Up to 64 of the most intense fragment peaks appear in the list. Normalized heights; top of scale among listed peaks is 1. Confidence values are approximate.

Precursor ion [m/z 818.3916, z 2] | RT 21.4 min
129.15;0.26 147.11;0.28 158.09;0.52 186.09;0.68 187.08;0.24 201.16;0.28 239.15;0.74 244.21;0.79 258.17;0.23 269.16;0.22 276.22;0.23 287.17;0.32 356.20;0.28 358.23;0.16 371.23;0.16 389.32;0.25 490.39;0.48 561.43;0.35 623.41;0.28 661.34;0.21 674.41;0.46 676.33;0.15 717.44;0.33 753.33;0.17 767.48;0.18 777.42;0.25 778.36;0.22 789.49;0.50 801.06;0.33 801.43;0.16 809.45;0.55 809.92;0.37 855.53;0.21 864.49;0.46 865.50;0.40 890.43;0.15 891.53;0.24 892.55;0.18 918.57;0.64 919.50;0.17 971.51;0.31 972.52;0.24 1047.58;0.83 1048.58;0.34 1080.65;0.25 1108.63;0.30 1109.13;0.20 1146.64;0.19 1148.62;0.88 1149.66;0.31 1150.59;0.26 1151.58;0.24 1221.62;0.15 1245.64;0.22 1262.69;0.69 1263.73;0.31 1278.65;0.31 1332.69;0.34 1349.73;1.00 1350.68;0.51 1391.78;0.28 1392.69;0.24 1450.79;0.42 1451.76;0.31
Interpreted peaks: y(1) at 147.11 | y(2) at 276.22 | y(3) at 389.32 | y(4) at 490.39 | y(5) at 561.43 | y(6) at 674.41 | y(7) at 789.49 | y(8) at 918.57 | y(9) at 1047.58 | y(10) at 1148.62 | y(11) at 1262.69 | y(12) at 1349.73 | y(13) at 1450.79 | b(2) at 186.09 | b(3) at 287.17 | b(11) at 1146.64 | y(1)-18 at 129.15 | y(2)-18 at 258.17 | y(3)-18 at 371.23 | y(11)-17 at 1245.64 | b(3)-18 at 269.16 | b(4)-18 at 356.20 | a(2) at 158.09 | prec-18(2+) at 809.45 | y(8) M+1 at 919.50 | y(9) M+1 at 1048.58 | y(10) M+1 at 1149.66 | y(11) M+1 at 1263.73 | y(12) M+1 at 1350.68 | y(13) M+1 at 1451.76
Top candidate: NATSNTEEDLATLEK, very high, 99%
Elemental formula: C66H110N18O30
Monoisotopic mass: 1634.7635 Da
Explained intensity: 57%
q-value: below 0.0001
Protein match: SHOCT domain-containing protein (Nmar_1021, A9A3I5)
Position in protein: 81-95
Species: Nitrosopumilus maritimus
Stretches of unproven order: N1-A2

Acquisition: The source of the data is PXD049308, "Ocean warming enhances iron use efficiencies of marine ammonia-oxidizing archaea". The sample was taken from Nitrosopumilus maritimus SCM1. Conditions of this sample: strain: SCM1; material: whole cells; medium: trace metal clean medium with 1 mM ammonia. The proteins were cleaved with trypsin. Instrument used: Orbitrap Fusion. Fragment m/z values are accurate only to about 0.5.